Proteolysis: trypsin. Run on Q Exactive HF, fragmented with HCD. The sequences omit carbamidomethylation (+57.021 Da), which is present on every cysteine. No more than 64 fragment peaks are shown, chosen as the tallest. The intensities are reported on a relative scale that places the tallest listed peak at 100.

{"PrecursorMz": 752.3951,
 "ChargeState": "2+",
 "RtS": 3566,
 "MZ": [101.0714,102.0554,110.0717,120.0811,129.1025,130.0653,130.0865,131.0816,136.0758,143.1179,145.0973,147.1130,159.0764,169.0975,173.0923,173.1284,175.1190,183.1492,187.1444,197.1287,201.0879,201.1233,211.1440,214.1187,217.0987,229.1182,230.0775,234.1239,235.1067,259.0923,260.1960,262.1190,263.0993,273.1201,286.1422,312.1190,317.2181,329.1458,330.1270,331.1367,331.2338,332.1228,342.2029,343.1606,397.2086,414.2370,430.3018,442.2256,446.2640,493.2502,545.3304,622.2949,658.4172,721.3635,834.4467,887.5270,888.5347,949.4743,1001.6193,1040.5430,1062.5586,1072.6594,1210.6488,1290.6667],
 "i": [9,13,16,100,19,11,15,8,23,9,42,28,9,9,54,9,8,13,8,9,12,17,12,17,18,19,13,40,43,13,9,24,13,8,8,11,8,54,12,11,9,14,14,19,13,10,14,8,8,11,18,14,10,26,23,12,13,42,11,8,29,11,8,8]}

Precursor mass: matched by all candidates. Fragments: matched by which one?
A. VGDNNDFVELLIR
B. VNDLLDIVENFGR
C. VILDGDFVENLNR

(B)
Matched ions (b and y): 1 for A, 11 for B and 1 for C.

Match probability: 99%
Ions assigned: 102.06 = Imm-E, 120.08 = Imm-F, 175.12 = y1, 214.12 = b2, 312.12 = b3-NH3, 329.15 = b3, 342.20 = internal DLL, 343.16 = internal NDL, 414.24 = a4, 442.23 = b4, 493.25 = y4, 622.29 = y5, 721.36 = y6, 834.45 = y7, 949.47 = y8, 1062.56 = y9, 1290.67 = y11